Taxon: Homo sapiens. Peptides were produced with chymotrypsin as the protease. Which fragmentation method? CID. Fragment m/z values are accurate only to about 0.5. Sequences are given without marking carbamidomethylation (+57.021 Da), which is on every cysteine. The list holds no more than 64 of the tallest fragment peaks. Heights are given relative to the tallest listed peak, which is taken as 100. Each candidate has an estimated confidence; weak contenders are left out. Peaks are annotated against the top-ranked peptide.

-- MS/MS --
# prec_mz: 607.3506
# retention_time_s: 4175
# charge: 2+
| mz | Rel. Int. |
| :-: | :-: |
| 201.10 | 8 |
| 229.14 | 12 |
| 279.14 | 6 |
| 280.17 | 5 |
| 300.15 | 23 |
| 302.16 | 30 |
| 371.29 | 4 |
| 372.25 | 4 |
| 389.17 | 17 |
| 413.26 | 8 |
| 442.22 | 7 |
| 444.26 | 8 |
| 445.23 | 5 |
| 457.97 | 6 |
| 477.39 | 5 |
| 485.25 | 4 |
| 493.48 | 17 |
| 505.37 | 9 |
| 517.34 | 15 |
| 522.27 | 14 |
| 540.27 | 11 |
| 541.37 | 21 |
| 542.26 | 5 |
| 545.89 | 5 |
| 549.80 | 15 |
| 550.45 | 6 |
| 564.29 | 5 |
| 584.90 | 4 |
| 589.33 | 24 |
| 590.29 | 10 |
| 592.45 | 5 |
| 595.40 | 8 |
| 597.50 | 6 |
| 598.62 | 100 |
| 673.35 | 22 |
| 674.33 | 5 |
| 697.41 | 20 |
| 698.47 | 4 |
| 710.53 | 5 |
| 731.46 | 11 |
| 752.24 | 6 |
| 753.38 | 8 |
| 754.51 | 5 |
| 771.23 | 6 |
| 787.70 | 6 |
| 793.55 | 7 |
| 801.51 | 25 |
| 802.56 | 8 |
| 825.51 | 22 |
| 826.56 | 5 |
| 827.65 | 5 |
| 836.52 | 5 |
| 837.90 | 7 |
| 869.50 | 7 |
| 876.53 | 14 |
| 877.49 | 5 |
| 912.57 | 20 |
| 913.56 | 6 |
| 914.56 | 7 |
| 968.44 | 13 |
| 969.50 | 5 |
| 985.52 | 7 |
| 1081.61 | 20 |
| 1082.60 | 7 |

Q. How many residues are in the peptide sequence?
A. 11 residues.

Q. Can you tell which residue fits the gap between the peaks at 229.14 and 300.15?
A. Here the gap is 71.01, a match for alanine (A) with its residue mass of 71.04.

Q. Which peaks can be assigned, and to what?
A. y2 at 302.16 | y3 at 389.17 | y4 at 517.34 | y6 at 673.35 | y7 at 801.51 | y8 at 914.56 | y8++ at 457.97 | y9 at 985.52 | y9++ at 493.48 | y10++ at 549.80 | b2 at 229.14 | b3 at 300.15 | b4 at 413.26 | b5 at 541.37 | b7 at 697.41 | b8 at 825.51 | b9 at 912.57 | b10++ at 505.37 | y10-NH3 at 1081.61 | a2 at 201.10 | precursor-H2O++ at 598.62 | b5 13C at 542.26 | y6 13C at 674.33 | b7 13C at 698.47 | y7 13C at 802.56 | b8 13C at 826.56 | b9 13C at 913.56 | y10-NH3 13C at 1082.60

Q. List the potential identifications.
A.
  DLAIKGVKSPW | 99%

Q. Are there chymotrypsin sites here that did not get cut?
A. The enzyme failed to cut after L2, giving a count of 1.

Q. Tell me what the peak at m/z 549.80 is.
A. m/z 549.80 corresponds to y10++, i.e. the last 10 residues (LAIKGVKSPW), charge 2+.